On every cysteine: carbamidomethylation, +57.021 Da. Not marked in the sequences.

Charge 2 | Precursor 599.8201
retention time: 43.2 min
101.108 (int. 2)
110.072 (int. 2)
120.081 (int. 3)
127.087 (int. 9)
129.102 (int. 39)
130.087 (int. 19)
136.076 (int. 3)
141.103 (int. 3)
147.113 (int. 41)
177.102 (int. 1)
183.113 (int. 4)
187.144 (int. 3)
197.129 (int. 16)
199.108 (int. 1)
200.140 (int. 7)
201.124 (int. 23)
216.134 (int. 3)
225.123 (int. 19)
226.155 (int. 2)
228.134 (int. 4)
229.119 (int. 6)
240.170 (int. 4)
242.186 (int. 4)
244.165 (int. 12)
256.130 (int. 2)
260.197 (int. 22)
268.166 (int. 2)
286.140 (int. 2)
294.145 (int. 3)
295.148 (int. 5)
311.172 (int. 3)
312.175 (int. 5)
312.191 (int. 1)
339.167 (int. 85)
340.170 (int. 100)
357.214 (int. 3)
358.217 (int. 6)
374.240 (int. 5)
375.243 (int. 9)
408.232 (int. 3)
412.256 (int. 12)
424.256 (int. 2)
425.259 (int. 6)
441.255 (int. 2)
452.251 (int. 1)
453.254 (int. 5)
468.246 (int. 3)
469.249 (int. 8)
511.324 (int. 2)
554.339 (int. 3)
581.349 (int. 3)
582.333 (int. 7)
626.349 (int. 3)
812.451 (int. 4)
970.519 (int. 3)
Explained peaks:
ion	m/z
y1 +K	147.113
y2 +P	244.165
y4 +PA	412.256
y5 +V	511.324
y6 +D	626.349
y8 +SV	812.451
y10 +GT	970.519
b2 +DL	229.119
b3 +G	286.140
y1-H2O	129.102
y1-NH3	130.087
y2-H2O	226.155
a2	201.124
int. VPA	268.166
imm K	101.108
Interpretation: DLGTSVDVPAPK
Chance of being right: 99%
Modifications: none
Calculated mass: 1197.6241 Da
Matched intensity: 31%
Cleavages seen: 8 of 11
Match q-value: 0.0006
Neutral mass: 1197.626 Da
Stretches of unproven order: D1-L2, S5-V6, P9-A10

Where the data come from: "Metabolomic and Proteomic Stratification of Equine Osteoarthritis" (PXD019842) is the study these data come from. Sample from Equus caballus. Recorded for this sample: material: synovial fluid; extract: ProteoMiner depleted. Protease for the digest: trypsin. MS/MS acquired on Q Exactive.